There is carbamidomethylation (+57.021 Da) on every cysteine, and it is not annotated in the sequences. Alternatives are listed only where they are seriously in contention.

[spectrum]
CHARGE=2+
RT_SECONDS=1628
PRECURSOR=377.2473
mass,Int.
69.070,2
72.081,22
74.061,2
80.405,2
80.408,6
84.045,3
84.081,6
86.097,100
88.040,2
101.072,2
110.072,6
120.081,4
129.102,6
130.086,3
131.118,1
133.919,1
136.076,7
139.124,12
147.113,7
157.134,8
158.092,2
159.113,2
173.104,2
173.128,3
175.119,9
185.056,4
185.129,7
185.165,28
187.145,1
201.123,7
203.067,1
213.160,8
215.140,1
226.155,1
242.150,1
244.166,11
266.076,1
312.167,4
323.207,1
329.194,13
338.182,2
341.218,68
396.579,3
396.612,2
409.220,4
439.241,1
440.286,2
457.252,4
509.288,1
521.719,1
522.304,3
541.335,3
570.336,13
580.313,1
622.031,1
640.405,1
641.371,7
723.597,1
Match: LVTVPPK, probability 99%
Modified residues: none
Calculated monoisotopic mass: 752.4796 Da
Error: +0.6 ppm
Residues whose order the peaks leave open: none
Peak labels: {"72.08": "imm. V", "74.06": "imm. T", "84.08": "imm. K-NH3", "86.10": "imm. L/I", "129.10": "y1-H2O+", "130.09": "y1-NH3+", "147.11": "y1+", "173.13": "int(VT-CO)", "185.17": "a2+", "201.12": "int(VT)", "213.16": "b2+", "226.16": "y2-H2O+", "244.17": "y2+", "323.21": "y3-H2O+", "341.22": "y3+", "440.29": "y4+", "541.34": "y5+", "640.41": "y6+"}
Further peaks fit a co-eluting peptide: IALQPGR, 2+, precursor 377.73. Ions: y1+ 175.12, b2+ 185.13, y3+ 329.19, y4+ 457.25, y5+ 570.34, y6+ 641.37

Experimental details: Source species: Schistosoma mansoni. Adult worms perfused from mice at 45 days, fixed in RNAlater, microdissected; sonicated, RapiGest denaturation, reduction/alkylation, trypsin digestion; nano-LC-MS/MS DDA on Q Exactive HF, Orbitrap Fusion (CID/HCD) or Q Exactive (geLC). Sample details: material: esophageal fragment; time: adult, 45 days after mouse infection. The protease here was trypsin.